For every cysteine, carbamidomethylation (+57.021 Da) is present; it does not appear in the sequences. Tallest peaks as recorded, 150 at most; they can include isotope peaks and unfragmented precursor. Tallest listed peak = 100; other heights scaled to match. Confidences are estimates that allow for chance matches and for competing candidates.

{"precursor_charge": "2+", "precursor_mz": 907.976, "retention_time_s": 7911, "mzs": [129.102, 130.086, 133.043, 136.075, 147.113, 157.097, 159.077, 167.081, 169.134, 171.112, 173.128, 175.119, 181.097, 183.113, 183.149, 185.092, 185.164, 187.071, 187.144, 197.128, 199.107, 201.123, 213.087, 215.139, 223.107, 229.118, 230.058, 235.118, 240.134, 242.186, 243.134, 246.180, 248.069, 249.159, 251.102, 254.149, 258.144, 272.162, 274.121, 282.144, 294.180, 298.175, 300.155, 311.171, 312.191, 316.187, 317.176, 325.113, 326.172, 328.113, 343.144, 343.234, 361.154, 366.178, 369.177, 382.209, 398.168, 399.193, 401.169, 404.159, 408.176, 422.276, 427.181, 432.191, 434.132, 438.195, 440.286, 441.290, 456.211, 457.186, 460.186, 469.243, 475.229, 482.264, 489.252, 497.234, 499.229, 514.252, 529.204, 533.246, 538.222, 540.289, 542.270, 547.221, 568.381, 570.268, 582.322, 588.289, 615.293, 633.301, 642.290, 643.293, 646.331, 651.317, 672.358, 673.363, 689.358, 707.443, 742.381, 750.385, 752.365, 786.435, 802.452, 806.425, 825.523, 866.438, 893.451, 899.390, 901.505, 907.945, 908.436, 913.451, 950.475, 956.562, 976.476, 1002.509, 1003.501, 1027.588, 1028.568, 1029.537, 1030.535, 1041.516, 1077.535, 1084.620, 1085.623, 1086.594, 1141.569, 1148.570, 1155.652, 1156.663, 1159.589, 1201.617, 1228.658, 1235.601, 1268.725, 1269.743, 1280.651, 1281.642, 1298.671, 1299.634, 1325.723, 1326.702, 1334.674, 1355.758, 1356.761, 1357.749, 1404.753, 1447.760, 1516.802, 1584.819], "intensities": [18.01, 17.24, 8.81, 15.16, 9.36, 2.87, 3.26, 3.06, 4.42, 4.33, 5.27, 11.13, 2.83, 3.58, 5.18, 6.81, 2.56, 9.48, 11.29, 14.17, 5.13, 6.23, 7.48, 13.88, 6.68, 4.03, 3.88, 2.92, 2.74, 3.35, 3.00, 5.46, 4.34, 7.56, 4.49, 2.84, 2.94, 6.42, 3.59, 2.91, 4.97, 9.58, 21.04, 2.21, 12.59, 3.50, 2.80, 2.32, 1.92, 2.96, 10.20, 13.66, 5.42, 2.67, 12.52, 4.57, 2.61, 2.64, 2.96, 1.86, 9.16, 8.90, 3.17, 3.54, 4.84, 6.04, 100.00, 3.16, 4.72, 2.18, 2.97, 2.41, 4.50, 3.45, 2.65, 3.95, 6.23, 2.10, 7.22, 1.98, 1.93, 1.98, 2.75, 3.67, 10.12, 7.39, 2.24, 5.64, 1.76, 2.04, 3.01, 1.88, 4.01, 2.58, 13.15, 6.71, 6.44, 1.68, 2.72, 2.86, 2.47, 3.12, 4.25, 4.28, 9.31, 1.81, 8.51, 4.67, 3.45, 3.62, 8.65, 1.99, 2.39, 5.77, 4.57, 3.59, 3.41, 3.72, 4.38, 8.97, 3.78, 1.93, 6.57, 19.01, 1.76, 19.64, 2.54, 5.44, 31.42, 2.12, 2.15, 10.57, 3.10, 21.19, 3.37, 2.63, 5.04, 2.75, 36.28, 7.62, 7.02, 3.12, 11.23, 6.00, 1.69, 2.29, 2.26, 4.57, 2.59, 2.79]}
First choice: DAICSIAGAMGSLKPPVK
Assignment confidence: high, 99%
Mods: only the fixed ones; Calculated monoisotopic mass: 1813.9430 Da; Share of listed intensity explained: 38%; Cleavages seen: 14 of 17; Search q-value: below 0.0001; Residues the ladder does not order: D1-A2, G11-L13
Peak annotations:
147.113 y1 +K
246.180 y2 +V
343.234 y3 +P
440.286 y4 +P
568.381 y5 +K
825.523 y8 +GSL
956.562 y9 +M
1027.588 y10 +A
1084.620 y11 +G
1155.652 y12 +A
1268.725 y13 +I
1355.758 y14 +S
187.071 b2 +DA
300.155 b3 +I
460.186 b4 +C
547.221 b5 +S
129.102 y1-H2O
130.086 y1-NH3
422.276 y4-H2O
806.425 y16-NH3^2
282.144 b3-H2O
529.204 b5-H2O
642.290 b6-H2O
159.077 a2
272.162 a3
432.191 a4
240.134 internal GSL-H2O
258.144 internal GSL
294.180 internal PPV
343.144 internal ICS-H2O
361.154 internal ICS
133.043 imm C(cam)
441.290 y4 M+1
643.293 b6-H2O M+1
1085.623 y11 M+1
1156.663 y12 M+1
1356.761 y14 M+1

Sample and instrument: Derived from Schistosoma mansoni. The sample: material: male head; time: adult, 45 days after mouse infection; sex: male. The protein sample was treated with trypsin for digestion.